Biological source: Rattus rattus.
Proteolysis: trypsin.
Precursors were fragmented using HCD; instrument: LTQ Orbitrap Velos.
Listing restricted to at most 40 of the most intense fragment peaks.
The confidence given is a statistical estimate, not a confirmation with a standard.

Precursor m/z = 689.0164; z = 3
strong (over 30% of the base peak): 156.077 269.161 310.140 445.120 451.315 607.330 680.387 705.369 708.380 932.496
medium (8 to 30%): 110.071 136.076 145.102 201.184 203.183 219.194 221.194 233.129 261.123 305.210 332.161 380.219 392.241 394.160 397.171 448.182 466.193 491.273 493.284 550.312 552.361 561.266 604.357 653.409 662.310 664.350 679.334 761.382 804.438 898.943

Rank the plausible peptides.
(itraq8)-STGGTPPDSSLVTYELH
Chance of being right: 99%

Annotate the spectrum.
156.077 y1, 708.380 b5, 607.330 b4, 680.387 a5, 269.161 y2, 310.140 PPD internal, 110.071 immonium H, 136.076 immonium Y, 662.310 y5, 305.210 intact tag, 392.241 b1, 761.382 y6, 394.160 TYE internal, 679.334 y12^2, 561.266 y4, 397.171 PPDS internal, 550.312 b3, 493.284 b2

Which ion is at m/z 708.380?
m/z 708.380: b5, the first 5 residues (STGGT), charge 1+.